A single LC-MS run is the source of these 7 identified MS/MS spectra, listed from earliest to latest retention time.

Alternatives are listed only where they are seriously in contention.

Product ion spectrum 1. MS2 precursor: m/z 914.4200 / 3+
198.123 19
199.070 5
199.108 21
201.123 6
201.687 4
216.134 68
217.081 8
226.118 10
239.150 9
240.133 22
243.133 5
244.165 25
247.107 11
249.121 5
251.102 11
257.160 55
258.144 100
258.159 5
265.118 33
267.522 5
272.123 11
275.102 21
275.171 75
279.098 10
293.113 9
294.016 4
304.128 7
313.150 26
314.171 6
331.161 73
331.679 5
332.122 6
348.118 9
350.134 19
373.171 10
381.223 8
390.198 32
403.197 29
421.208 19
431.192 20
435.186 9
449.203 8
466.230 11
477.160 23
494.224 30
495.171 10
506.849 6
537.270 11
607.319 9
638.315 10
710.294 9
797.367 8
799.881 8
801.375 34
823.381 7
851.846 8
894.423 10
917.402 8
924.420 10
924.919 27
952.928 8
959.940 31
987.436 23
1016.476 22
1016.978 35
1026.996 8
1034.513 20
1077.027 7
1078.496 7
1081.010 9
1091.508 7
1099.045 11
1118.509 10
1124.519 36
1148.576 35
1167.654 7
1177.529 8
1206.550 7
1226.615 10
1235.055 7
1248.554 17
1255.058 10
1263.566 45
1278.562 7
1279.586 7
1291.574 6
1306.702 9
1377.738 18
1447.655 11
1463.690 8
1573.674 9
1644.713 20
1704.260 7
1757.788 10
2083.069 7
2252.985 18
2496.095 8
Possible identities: {"SKDYSEIASYYRPGHADYTFDQK": "almost certain, 99%"}
Error: -0.9 ppm; Backbone bonds with an ion: 15 of 22; From protein: Chorismate synthase (aroC, C7GAE4); Organism: Roseburia intestinalis
Assignments: 258.14 -> y2-NH3 | 275.17 -> y2 | 331.16 -> b3 | 216.13 -> b2 | 257.16 -> y2-H2O | 1263.57 -> y21 2+ | 1124.52 -> y9 | 1016.98 -> y17 2+ isotope | 801.38 -> y6 | 265.12 -> YT internal | 390.20 -> y3 | 959.94 -> y16 2+ | 494.22 -> b4 | 403.20 -> b7-H2O 2+ | 313.15 -> b3-H2O | 987.44 -> y8 | 1016.48 -> y17 2+ | 199.11 -> b2-NH3 | 198.12 -> b2-H2O | 350.13 -> ADY internal | 251.10 -> YS internal | 537.27 -> y4 | 466.23 -> a4 | 247.11 -> YT-H2O internal | 638.32 -> y5 | 894.42 -> b8 | 279.10 -> DY internal | 495.17 -> DYSE internal | 373.17 -> y3-NH3 | 1255.06 -> y21-NH3 2+ | 924.42 -> y15 2+ | 710.29 -> b6 | 1081.01 -> y18 2+ | 217.08 -> SE internal | 1463.69 -> b12 | 823.38 -> b7 | 1278.56 -> y11 | 314.17 -> EIA internal | 199.07 -> SE-H2O internal | 249.12 -> TF internal | 243.13 -> EI internal

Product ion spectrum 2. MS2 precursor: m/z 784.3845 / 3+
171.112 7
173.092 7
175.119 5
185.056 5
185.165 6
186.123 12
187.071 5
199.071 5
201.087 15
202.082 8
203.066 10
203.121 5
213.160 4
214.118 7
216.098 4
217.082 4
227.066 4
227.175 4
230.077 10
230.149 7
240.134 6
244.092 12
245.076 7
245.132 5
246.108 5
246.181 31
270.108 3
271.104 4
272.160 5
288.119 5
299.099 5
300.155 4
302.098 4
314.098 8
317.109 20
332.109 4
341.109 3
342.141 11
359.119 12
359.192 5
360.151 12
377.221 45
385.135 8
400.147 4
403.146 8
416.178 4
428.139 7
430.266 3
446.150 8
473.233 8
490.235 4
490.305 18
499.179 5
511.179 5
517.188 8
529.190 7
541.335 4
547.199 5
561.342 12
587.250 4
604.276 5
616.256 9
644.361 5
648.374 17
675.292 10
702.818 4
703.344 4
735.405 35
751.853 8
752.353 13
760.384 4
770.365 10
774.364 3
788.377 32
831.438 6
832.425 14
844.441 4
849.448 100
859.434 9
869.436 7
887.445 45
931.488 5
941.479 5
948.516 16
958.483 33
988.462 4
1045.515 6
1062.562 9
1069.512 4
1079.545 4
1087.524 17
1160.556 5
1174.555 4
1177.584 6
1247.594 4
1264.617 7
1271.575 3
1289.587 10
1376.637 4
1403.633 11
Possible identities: {"GGEDSTKIVAESDNVNSSAIMVK": "almost certain, 99%"}
Error: -0.2 ppm; Backbone bonds with an ion: 19 of 22; From protein: ABC transporter, substrate-binding protein, family 3 (RIL182_00217, C7GCP2); Organism: Roseburia intestinalis
Assignments: 849.45 -> y8 | 377.22 -> y3 | 887.45 -> b9 | 735.41 -> y7 | 958.48 -> b10 | 788.38 -> b8 | 246.18 -> y2 | 317.11 -> SDN internal | 490.31 -> y4 | 648.37 -> y6 | 1087.52 -> b11 | 948.52 -> y9 | 201.09 -> AE internal | 832.43 -> y8-NH3 | 752.35 -> b15 2+ isotope | 359.12 -> b4 | 360.15 -> NSSA internal | 561.34 -> y5 | 186.12 -> NV-CO internal | 244.09 -> b3 | 1403.63 -> b14 | 203.07 -> DS internal | 230.08 -> DN internal | 1289.59 -> b13 | 675.29 -> b7 | 770.37 -> b8-H2O | 1062.56 -> y10 | 446.15 -> b5 | 314.10 -> EDS-H2O internal | 751.85 -> b15 2+ | 403.15 -> AESD internal | 202.08 -> NS internal | 869.44 -> b9-H2O | 529.19 -> b6-H2O | 230.15 -> TK internal | 1264.62 -> y12 | 173.09 -> AE-CO internal | 428.14 -> b5-H2O | 171.11 -> VA internal | 214.12 -> NV internal | 245.08 -> ED internal | 831.44 -> y8-H2O | 1177.58 -> y11 | 185.17 -> IV-CO internal | 288.12 -> AES internal | 547.20 -> b6 | 199.07 -> ES-H2O internal | 272.16 -> SAI internal | 931.49 -> y9-NH3 | 1160.56 -> y11-NH3 | 185.06 -> DS-H2O internal | 359.19 -> SSAI internal | 246.11 -> SSA internal | 187.07 -> GE internal | 299.10 -> SDN-H2O internal | 245.13 -> IM internal | 1247.59 -> y12-NH3 | 216.10 -> a3 | 213.16 -> IV internal | 217.08 -> ES internal | 416.18 -> SDNV internal | 227.07 -> ED-H2O internal | 1174.56 -> b12 | 1376.64 -> y13-NH3 | 1069.51 -> b11-H2O | 332.11 -> EDS internal | 760.38 -> a8 | 302.10 -> GED internal | 300.16 -> VAE internal | 270.11 -> AES-H2O internal | 341.11 -> b4-H2O | 1271.58 -> b13-H2O | 430.27 -> STKI internal

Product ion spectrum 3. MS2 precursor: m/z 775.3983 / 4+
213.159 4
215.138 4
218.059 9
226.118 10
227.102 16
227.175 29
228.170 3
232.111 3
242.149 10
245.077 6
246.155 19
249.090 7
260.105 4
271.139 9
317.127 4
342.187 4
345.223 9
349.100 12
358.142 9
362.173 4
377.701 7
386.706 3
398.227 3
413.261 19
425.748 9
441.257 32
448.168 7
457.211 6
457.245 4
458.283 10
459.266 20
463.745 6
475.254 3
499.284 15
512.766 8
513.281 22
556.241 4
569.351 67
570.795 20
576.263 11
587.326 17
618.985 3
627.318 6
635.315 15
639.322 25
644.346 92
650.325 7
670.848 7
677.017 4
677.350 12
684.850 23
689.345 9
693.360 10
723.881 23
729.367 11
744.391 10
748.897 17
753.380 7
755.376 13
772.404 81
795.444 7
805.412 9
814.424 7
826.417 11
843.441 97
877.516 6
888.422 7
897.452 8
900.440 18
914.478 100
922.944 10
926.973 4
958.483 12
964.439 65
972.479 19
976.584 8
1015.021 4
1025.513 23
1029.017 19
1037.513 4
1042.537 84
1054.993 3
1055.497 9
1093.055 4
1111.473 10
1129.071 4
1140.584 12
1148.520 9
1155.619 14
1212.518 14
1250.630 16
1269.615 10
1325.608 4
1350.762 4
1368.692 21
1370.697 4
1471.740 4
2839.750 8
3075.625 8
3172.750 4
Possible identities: {"RANVKPEMVDEVKMGC(cam)VIQAAQGQNVAR": "almost certain, 99%"}
Error: +1.9 ppm; Backbone bonds with an ion: 22 of 27
Assignments: 914.48 -> y9 | 843.44 -> y8 | 644.35 -> y6 | 1042.54 -> y10 | 772.40 -> y7 | 569.35 -> b5 | 441.26 -> b4 | 1025.51 -> y10-NH3 | 684.85 -> b12 2+ | 513.28 -> b9 2+ | 1368.69 -> b12 | 459.27 -> y4 | 570.80 -> b10 2+ | 972.48 -> b17 2+ | 1029.02 -> b18 2+ | 413.26 -> a4 | 246.16 -> y2 | 587.33 -> y5 | 748.90 -> b13 2+ | 227.10 -> PE internal | 635.32 -> b11 2+ | 1155.62 -> y11 | 755.38 -> y7-NH3 | 349.10 -> MGC(cam) internal | 1140.58 -> b10 | 826.42 -> y8-NH3 | 242.15 -> IQ internal | 1269.62 -> b11 | 922.94 -> b16 2+ | 358.14 -> PEM internal | 218.06 -> GC(cam) internal | 805.41 -> b14-H2O 2+ | 345.22 -> y3 | 271.14 -> QAA internal | 897.45 -> y9-NH3 | 814.42 -> b14 2+ | 448.17 -> MGC(cam)V internal | 795.44 -> b7 | 245.08 -> DE internal | 627.32 -> y6-NH3 | 457.21 -> PEMV internal | 463.75 -> b8 2+ | 317.13 -> GC(cam)V internal | 1471.74 -> y14 | 342.19 -> b3 | 1037.51 -> y19 2+ | 1093.06 -> b19 2+ | 213.16 -> VI internal | 260.11 -> C(cam)V internal | 228.17 -> VK internal | 386.71 -> y7 2+ | 398.23 -> b7 2+ | 232.11 -> C(cam)V-CO internal

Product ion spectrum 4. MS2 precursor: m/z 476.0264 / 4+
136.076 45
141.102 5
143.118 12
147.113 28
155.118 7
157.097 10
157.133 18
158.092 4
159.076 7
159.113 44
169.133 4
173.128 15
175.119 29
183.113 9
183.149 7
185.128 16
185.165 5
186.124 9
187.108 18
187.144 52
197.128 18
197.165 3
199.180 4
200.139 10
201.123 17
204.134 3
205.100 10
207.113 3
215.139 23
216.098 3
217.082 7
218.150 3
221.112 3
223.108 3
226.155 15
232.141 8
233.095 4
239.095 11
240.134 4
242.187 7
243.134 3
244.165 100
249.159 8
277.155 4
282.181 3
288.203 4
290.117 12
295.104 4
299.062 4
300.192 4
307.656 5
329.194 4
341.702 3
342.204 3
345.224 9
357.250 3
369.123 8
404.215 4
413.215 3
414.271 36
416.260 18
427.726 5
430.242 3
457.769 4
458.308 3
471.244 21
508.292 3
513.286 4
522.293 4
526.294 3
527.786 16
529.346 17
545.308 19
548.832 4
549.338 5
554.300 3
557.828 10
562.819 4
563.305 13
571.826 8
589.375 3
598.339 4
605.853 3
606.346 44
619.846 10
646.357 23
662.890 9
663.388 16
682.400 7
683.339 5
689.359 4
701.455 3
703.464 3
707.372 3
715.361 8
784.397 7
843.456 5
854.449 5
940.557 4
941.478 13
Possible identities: {"IKDETGAKVTVLTMGLPK": "almost certain, 99%"}
Error: +3.2 ppm; Backbone bonds with an ion: 11 of 17; From protein: Electron transfer flavoprotein small subunit (carD, C7G574); Organism: Roseburia intestinalis
Assignments: 244.17 -> y2 | 414.27 -> y4 | 147.11 -> y1 | 646.36 -> y6 | 545.31 -> y5 | 226.16 -> y2-H2O | 563.31 -> b11-NH3 2+ | 290.12 -> TMG internal | 619.85 -> b12-NH3 2+ | 715.36 -> b7 | 571.83 -> b11 2+ | 242.19 -> b2 | 843.46 -> b8 | 522.29 -> b10 2+ | 300.19 -> VTV internal | 513.29 -> b10-H2O 2+ | 562.82 -> b11-H2O 2+ | 357.25 -> y3 | 282.18 -> VTV-H2O internal

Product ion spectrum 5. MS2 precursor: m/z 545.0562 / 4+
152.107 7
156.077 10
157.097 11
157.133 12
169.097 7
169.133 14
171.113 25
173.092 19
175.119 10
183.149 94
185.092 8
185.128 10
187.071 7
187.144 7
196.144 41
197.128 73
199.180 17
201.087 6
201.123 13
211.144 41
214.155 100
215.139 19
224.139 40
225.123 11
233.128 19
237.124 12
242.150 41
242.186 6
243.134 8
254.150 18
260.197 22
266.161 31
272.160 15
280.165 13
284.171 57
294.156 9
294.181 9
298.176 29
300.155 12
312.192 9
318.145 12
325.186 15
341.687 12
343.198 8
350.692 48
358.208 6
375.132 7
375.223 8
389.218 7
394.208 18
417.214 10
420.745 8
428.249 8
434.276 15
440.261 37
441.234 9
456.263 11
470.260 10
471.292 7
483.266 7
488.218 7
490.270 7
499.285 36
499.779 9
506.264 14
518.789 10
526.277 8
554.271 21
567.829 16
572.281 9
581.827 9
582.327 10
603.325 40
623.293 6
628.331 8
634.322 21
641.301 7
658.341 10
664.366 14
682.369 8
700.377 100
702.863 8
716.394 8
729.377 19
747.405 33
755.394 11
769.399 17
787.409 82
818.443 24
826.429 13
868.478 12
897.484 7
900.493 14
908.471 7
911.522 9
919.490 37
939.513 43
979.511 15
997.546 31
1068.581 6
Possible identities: {"QLPITEKDALAPISPYGVHK": "almost certain, 99%"}
Error: +3.0 ppm; Backbone bonds with an ion: 9 of 19
Assignments: 700.38 -> y6 | 214.16 -> a2 | 787.41 -> y7 | 284.17 -> y2 | 350.69 -> y6 2+ | 242.15 -> b2 | 224.14 -> b2-H2O | 603.33 -> y5 | 440.26 -> y4 | 266.16 -> y2-H2O | 997.55 -> y9 | 298.18 -> PIS internal | 554.27 -> PYGVH internal | 394.21 -> y7 2+ | 769.40 -> y7-H2O | 434.28 -> b4-H2O | 979.51 -> b9-NH3 | 664.37 -> b6-H2O | 900.49 -> y8 | 280.17 -> PIS-H2O internal | 318.15 -> PYG internal | 300.16 -> DAL internal | 225.12 -> b2-NH3 | 417.21 -> PYGV internal | 582.33 -> b11-H2O 2+ isotope | 294.18 -> PIT-H2O internal | 441.23 -> PITE internal | 294.16 -> GVH internal | 581.83 -> b11-H2O 2+ | 312.19 -> PIT internal | 526.28 -> y10-NH3 2+ | 428.25 -> KDAL internal | 908.47 -> b8-NH3 | 490.27 -> y9-H2O 2+ | 1068.58 -> y10

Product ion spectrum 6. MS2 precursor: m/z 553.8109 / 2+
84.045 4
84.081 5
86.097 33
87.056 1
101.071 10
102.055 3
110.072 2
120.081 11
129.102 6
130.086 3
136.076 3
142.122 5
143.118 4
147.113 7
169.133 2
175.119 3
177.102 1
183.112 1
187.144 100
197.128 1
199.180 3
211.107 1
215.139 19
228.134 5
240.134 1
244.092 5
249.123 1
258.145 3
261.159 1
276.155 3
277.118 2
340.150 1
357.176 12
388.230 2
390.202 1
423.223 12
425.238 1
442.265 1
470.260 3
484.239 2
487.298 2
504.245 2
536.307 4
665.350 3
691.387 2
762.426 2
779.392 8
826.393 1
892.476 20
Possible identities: {"TILNEIFEK": "almost certain, 99%"}
Error: +4.8 ppm; Backbone bonds with an ion: 7 of 8
Assignments: 187.14 -> a2 | 86.10 -> imm L/I | 892.48 -> y7 | 215.14 -> b2 | 357.18 -> LNE internal | 423.22 -> y3 | 120.08 -> imm F | 779.39 -> y6 | 147.11 -> y1 | 129.10 -> y1-H2O | 244.09 -> NE internal | 84.08 -> imm K-NH3 | 228.13 -> LN internal | 84.05 -> imm E-H2O | 536.31 -> y4 | 276.16 -> y2 | 102.06 -> imm E | 130.09 -> y1-NH3 | 258.15 -> y2-H2O | 665.35 -> y5 | 470.26 -> ILNE internal | 277.12 -> FE internal | 504.25 -> NEIF internal | 261.16 -> IF internal | 197.13 -> b2-H2O | 87.06 -> imm N | 390.20 -> y6 2+ | 425.24 -> b4-NH3 | 249.12 -> FE-CO internal | 442.27 -> b4

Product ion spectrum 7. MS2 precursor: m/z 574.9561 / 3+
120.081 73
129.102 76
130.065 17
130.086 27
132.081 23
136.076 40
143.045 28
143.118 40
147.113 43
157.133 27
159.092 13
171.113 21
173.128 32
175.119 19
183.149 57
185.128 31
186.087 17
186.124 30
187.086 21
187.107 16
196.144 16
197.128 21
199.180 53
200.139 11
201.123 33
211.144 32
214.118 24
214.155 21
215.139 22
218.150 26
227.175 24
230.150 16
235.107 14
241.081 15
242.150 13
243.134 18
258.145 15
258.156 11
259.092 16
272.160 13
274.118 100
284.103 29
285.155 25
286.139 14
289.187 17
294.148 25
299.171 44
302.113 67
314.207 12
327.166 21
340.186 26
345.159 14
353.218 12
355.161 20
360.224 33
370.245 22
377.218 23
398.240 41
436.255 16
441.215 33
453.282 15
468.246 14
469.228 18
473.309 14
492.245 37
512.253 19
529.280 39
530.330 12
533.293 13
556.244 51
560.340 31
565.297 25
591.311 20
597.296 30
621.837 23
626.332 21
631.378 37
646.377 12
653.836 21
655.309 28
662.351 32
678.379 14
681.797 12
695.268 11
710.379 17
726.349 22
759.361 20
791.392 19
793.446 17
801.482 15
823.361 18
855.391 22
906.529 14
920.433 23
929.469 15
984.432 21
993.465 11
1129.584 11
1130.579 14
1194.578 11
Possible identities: {"LANVMPIEEAVDFM(ox)K": "almost certain, 99%"}
Error: +5.6 ppm; Backbone bonds with an ion: 13 of 14; From protein: Pyruvate:ferredoxin oxidoreductase (nifJ, C7GD83); Organism: Roseburia intestinalis
Assignments: 129.10 -> y1-H2O | 120.08 -> imm F | 556.24 -> y4 | 299.17 -> b3 | 147.11 -> y1 | 398.24 -> b4 | 529.28 -> b5 | 492.25 -> y4-CH4SO | 441.22 -> y3 | 662.35 -> y6-CH4SO | 185.13 -> b2 | 655.31 -> y5 | 130.09 -> y1-NH3 | 157.13 -> a2 | 340.19 -> PIE internal | 294.15 -> y2 | 285.16 -> ANV internal | 377.22 -> y3-CH4SO | 920.43 -> y8-CH4SO | 726.35 -> y6 | 370.25 -> a4 | 855.39 -> y7 | 984.43 -> y8 | 626.33 -> b6 | 355.16 -> y6-NH3 2+ | 591.31 -> y5-CH4SO | 791.39 -> y7-CH4SO | 512.25 -> b5-NH3 | 469.23 -> PIEE internal | 230.15 -> y2-CH4SO | 286.14 -> AVD internal | 1130.58 -> y10-CH4SO | 345.16 -> NVM internal | 1194.58 -> y10

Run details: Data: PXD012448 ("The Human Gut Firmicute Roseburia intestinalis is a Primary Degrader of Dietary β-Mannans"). The sample is from Roseburia intestinalis L1-82. The study asks how the gut Firmicute Roseburia intestinalis degrades dietary β-mannans. Cultures grown on YCFA with glucose or acetylated galactoglucomannan (AcGGM) as sole carbon source were compared by label-free proteomics of gel-fractionated proteins. Conditions of this sample: strain: L1-82; genome: PRJNA30005; medium: YCFA with 0.5% glucose; time: mid-exponential phase. The peptides result from digestion with trypsin. Acquired on Q Exactive with HCD.